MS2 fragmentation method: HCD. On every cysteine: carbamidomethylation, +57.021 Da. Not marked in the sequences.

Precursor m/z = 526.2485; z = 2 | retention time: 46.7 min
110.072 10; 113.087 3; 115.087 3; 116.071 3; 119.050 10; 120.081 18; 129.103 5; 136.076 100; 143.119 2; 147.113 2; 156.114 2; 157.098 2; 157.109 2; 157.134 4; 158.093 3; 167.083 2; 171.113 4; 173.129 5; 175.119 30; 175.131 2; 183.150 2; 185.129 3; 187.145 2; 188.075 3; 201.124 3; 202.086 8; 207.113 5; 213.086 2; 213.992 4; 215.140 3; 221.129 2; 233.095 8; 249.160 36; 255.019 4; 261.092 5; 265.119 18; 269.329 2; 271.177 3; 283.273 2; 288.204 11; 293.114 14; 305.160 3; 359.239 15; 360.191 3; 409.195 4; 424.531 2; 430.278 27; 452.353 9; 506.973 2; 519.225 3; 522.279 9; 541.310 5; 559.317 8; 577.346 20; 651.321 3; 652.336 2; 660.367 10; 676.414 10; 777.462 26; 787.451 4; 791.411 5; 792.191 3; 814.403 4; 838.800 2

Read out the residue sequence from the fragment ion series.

Precursor (2+) at m/z 526.2485: neutral mass 1050.482 Da.

With water plus a proton (19.018) as the starting point, the y ladder from the C-terminus reads:
y1 175.119: +156.101 = R
y2 288.204: +113.085 = L/I
y3 359.239: +71.035 = A
y4 430.278: +71.039 = A
y5 559.317: +129.039 = E
y6 660.367: +101.050 = T
y7 791.411: +131.044 = M
Gap from the last y ion to MH+: 260.08 = a gap, perhaps E + M

What the steps support is {260.08}MTEAALR; they leave the rest open. Any L could be I.

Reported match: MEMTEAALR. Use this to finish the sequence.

- ME: calculated 260.083, observed 260.08
Whole peptide: calculated 1050.484 Da, measured 1050.482.

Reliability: very strong, 99%
What each peak is:
mz,ion
175.119,y1
430.278,y4
359.239,y3
288.204,y2
660.367,y6
233.095,a2
559.317,y5
541.310,y5-H2O
261.092,b2
791.411,y7
158.093,y1-NH3
271.177,y2-NH3
157.109,y1-H2O